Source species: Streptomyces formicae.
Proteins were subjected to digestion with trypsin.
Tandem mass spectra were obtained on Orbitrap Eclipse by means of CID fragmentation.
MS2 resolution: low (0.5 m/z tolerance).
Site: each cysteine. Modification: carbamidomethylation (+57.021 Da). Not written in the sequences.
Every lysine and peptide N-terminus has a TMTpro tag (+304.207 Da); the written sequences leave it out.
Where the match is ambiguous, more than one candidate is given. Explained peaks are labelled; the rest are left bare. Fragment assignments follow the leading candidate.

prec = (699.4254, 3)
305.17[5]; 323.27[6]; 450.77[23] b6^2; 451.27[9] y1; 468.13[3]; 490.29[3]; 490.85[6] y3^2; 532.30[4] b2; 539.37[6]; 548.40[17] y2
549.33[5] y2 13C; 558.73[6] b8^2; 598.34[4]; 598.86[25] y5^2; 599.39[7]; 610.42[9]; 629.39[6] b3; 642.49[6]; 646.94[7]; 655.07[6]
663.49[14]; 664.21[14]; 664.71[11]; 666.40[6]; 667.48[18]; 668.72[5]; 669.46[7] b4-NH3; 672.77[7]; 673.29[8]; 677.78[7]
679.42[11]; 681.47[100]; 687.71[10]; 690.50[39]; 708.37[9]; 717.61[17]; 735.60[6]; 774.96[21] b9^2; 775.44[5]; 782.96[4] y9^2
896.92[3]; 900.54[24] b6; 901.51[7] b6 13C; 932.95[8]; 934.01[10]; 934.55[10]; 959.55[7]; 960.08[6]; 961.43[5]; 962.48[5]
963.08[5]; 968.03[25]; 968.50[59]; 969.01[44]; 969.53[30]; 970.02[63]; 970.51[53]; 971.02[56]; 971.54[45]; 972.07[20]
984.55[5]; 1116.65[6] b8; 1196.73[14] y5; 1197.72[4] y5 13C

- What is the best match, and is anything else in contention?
  1) ARPGVDSEKPK (confidence 0.99)

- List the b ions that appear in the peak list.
  b2, b3, b6, b8 and b9.

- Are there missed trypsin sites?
  The peptide contains none.

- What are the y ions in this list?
  y1, y2, y3, y5 and y9.

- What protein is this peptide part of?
  Glycosyl hydrolase family 109 protein (KY5_0521, A0A291Q1E4), residues 470 to 480.